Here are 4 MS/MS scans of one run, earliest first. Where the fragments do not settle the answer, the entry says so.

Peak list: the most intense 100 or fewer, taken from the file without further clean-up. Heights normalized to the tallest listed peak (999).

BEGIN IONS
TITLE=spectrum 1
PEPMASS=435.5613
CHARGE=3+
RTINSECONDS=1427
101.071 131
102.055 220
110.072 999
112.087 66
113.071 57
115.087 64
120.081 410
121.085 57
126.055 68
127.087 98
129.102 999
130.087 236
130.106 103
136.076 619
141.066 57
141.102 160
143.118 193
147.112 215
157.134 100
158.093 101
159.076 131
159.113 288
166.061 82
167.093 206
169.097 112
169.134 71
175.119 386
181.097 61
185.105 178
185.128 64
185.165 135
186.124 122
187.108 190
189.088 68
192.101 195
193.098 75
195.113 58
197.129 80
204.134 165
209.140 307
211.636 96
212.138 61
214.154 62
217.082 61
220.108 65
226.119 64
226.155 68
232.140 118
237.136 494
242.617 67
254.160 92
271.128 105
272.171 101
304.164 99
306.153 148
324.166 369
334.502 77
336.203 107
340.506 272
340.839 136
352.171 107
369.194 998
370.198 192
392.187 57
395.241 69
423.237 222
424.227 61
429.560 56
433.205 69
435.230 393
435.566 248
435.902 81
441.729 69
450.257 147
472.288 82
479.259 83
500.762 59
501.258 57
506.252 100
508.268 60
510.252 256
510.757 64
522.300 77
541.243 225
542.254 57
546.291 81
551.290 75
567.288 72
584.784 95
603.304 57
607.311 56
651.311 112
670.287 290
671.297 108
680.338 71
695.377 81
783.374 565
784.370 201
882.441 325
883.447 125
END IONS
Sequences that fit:
* VSVHVIEGDH[Carbamidomethyl]R, likely, 75%
Peak labels: y(1) (175.119); y(2) (369.194); y(2)^2+ (185.105); y(3)^2+ (242.617); y(4) (541.243); y(4)^2+ (271.128); y(5) (670.287); y(6) (783.374); y(6)^2+ (392.187); y(7) (882.441); y(7)^2+ (441.729); y(8)^2+ (510.252); y(8)^3+ (340.506); y(10)^2+ (603.304); b(2) (187.108); b(4) (423.237); b(5) (522.300); y(1)-NH3 (158.093); y(2)-NH3 (352.171); y(7)-NH3^2+ (433.205); b(2)-H2O (169.097); a(2) (159.113); a(4) (395.241); parent-H2O^3+ (429.560); SVH-H2O internal (306.153); SVH internal (324.166); VHV internal (336.203); HVIE internal (479.259); immonium E (102.055); immonium H (110.072); immonium R-NH3 (112.087); y(8)^3+ isotope (340.839); y(2) isotope (370.198); y(8)^2+ isotope (510.757); y(6) isotope (784.370); y(7) isotope (883.447)

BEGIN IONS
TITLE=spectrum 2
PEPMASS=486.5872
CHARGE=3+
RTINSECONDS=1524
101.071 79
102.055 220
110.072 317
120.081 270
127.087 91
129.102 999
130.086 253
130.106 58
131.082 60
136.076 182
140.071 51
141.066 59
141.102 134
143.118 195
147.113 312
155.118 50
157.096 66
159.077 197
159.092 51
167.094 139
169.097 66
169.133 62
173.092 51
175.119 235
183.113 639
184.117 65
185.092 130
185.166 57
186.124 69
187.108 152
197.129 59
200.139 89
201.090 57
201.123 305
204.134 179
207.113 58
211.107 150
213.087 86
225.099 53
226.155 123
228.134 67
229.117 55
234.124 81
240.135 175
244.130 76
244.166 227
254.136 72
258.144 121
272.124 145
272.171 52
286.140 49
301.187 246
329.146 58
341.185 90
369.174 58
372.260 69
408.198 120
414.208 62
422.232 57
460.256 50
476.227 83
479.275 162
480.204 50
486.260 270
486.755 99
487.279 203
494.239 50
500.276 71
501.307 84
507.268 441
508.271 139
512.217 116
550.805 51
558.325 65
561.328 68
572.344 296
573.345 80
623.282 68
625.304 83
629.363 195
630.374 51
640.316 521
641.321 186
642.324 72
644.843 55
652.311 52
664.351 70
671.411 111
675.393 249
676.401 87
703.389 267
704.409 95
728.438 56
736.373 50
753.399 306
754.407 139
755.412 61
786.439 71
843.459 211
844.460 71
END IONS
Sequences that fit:
* EVETGVDVAE[Carbamidomethyl]KPK, toss-up, 40%
* EVETGVD[Carbamidomethyl]VAEKPK, long shot, 35%
The fragments leave the site open.
Peak labels, assuming the first: y(1) (147.113); y(2) (244.166); y(3) (372.260); y(4) (558.325); y(5) (629.363); y(6) (728.438); y(7) (843.459); y(7)^2+ (422.232); y(9)^2+ (500.276); y(10)^2+ (550.805); b(2) (229.117); y(1)-H2O (129.102); y(1)-NH3 (130.086); y(2)-H2O (226.155); b(2)-H2O (211.107); a(1) (102.055); a(2) (201.123); y(1)-H2O isotope (130.106); y(7) isotope (844.460)

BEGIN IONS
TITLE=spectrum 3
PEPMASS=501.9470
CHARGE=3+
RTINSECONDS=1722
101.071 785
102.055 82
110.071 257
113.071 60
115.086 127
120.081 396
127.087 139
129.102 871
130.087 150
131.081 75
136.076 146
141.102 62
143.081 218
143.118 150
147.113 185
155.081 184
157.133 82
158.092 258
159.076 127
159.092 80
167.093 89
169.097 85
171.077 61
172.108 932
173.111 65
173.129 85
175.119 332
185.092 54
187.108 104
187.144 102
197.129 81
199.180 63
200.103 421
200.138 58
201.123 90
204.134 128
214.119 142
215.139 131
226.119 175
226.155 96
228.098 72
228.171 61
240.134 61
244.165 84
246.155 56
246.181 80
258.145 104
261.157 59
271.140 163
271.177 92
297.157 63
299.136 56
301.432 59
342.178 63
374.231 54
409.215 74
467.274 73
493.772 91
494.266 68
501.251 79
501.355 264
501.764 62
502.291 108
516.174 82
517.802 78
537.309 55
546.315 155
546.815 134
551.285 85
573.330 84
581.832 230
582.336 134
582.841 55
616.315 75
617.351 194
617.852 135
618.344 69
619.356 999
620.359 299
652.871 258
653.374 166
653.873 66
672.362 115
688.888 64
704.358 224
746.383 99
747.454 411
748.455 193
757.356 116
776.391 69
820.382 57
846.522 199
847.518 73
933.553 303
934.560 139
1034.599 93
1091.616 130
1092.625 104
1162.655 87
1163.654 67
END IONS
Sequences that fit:
* [Carbamidomethyl]-AAAAAGTSVKPIFSR, likely, 65%
Peak labels: y(1) (175.119); y(3) (409.215); y(5) (619.356); y(6) (747.454); y(6)^2+ (374.231); y(7) (846.522); y(8) (933.553); y(8)^2+ (467.274); y(9) (1034.599); y(9)^2+ (517.802); y(10) (1091.616); y(10)^2+ (546.315); y(11) (1162.655); y(11)^2+ (581.832); y(12)^2+ (617.351); y(13)^2+ (652.871); b(2) (200.103); b(3) (271.140); b(4) (342.178); y(1)-NH3 (158.092); y(10)-H2O^2+ (537.309); a(1) (101.071); a(2) (172.108); AA-CO internal (115.086); GT-CO internal (131.081); AA internal (143.081); GT internal (159.076); SV-H2O internal (169.097); SV internal (187.108); AAA internal (214.119); KP internal (226.155); VK internal (228.171); IF internal (261.157); immonium F (120.081); a(2) isotope (173.111); y(10)^2+ isotope (546.815); y(11)^2+ isotope (582.336); y(11)^2+ 2nd isotope (582.841); y(12)^2+ isotope (617.852); y(5) isotope (620.359); y(13)^2+ isotope (653.374); y(13)^2+ 2nd isotope (653.873); y(6) isotope (748.455); y(7) isotope (847.518); y(8) isotope (934.560); y(10) isotope (1092.625); y(11) isotope (1163.654)

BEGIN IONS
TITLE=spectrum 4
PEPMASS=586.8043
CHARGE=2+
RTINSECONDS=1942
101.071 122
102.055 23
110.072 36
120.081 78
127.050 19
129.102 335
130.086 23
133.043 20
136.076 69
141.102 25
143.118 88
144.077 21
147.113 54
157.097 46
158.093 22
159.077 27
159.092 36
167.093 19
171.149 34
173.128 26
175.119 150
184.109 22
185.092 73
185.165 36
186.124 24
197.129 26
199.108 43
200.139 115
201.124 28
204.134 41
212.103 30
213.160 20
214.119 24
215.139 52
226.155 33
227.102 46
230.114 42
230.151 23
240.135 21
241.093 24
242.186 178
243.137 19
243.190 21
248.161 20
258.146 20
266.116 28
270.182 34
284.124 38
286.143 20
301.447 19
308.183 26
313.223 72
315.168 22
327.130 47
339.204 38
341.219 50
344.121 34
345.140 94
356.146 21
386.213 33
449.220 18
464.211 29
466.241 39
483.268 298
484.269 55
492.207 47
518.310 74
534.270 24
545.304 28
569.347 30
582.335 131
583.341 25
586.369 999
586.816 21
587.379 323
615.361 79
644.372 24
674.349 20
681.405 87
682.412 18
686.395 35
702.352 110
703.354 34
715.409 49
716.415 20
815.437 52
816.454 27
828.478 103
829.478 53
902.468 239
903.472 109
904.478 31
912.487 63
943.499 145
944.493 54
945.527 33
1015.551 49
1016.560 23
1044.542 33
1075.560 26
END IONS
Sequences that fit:
* [Carbamidomethyl]-ATDFVVPGPGR, very likely, 85%
PTMs: carbamidomethylation on the N-terminus
Calculated mass: 1171.5986 Da
Taxon: Equus caballus
Order not shown by the fragments: G8-G10
Peak labels: y(1) (175.119); y(4) (386.213); y(5) (483.268); y(6) (582.335); y(7) (681.405); y(8) (828.478); y(9) (943.499); y(10) (1044.542); b(2) (230.114); b(3) (345.140); b(4) (492.207); y(1)-NH3 (158.093); y(5)-NH3 (466.241); b(2)-H2O (212.103); b(3)-H2O (327.130); a(1) (101.071); a(4) (464.211); immonium F (120.081); y(5) isotope (484.269); y(6) isotope (583.341); y(7) isotope (682.412); y(8) isotope (829.478)

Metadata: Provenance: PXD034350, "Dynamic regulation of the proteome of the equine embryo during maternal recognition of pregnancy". The analysed material came from Equus caballus. Embryo samples concentrated on 10K Amicon filters, short SDS-PAGE, in-gel reduction, alkylation, LysC and trypsin digestion; nano-LC on a 50 cm C18 EasySpray column coupled to a Q Exactive HF-X, data-dependent acquisition, MaxQuant analysis. Recorded for this sample: material: embryo (conceptus). Proteolysis was carried out with trypsin. Fragmentation | HCD.